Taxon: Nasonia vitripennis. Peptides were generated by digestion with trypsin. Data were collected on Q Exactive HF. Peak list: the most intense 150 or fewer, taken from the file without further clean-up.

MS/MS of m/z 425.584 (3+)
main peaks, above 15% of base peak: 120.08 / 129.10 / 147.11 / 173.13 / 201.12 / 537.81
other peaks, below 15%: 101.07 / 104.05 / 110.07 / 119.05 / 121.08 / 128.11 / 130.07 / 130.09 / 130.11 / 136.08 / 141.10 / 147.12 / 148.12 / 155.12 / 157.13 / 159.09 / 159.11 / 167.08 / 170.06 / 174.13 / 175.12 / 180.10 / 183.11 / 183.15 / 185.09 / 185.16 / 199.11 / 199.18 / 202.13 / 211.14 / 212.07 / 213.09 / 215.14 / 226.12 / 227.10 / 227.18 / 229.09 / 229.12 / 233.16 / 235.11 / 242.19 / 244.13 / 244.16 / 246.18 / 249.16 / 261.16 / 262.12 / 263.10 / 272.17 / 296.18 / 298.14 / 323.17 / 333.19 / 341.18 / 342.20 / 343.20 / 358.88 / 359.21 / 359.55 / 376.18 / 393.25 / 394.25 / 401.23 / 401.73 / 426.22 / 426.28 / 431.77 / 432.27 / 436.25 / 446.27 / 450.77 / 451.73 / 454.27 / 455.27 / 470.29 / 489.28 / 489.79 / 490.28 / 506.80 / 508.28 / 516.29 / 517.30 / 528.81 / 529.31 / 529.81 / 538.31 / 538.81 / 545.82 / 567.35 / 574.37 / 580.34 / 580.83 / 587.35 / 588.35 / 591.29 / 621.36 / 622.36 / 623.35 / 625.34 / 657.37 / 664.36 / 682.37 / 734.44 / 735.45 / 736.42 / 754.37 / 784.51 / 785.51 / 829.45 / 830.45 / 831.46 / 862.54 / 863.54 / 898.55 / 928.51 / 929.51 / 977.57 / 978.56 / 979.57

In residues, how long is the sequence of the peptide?
It has 11 residues.

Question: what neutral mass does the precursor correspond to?
1273.730 Da; that is (m/z − 1.00728) times 3.

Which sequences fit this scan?
TVPDKLLDFVK
Probability: 0.99

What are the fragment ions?
147.11 = y(1) | 246.18 = y(2) | 393.25 = y(3) | 508.28 = y(4) | 621.36 = y(5) | 734.44 = y(6) | 862.54 = y(7) | 431.77 = y(7)²⁺ | 977.57 = y(8) | 537.81 = y(9)²⁺ | 358.88 = y(9)³⁺ | 587.35 = y(10)²⁺ | 201.12 = b(2) | 129.10 = y(1)-H2O | 130.09 = y(1)-NH3 | 528.81 = y(9)-H2O²⁺ | 183.11 = b(2)-H2O | 173.13 = a(2) | 185.09 = PD-CO internal | 199.18 = LL-CO internal | 213.09 = PD internal | 227.18 = LL internal | 235.11 = DF-CO internal | 242.19 = KL internal | 244.13 = DK internal | 263.10 = DF internal | 341.18 = PDK internal | 342.20 = LLD internal | 376.18 = LDF internal | 454.27 = PDKL internal | 470.29 = DKLL internal | 567.35 = PDKLL internal | 682.37 = PDKLLD internal | 120.08 = F immonium | 121.08 = F immonium+i | 130.11 = y(1)-H2O+i | 148.12 = y(1)+i | 174.13 = a(2)+i | 202.13 = b(2)+i | 343.20 = LLD internal+i | 359.21 = y(9)³⁺+i | 359.55 = y(9)³⁺+2i | 394.25 = y(3)+i | 432.27 = y(7)²⁺+i | 455.27 = PDKL internal+i | 529.31 = y(9)-H2O²⁺+i | 529.81 = y(9)-H2O²⁺+2i | 538.31 = y(9)²⁺+i | 538.81 = y(9)²⁺+2i | 622.36 = y(5)+i | 735.45 = y(6)+i | 863.54 = y(7)+i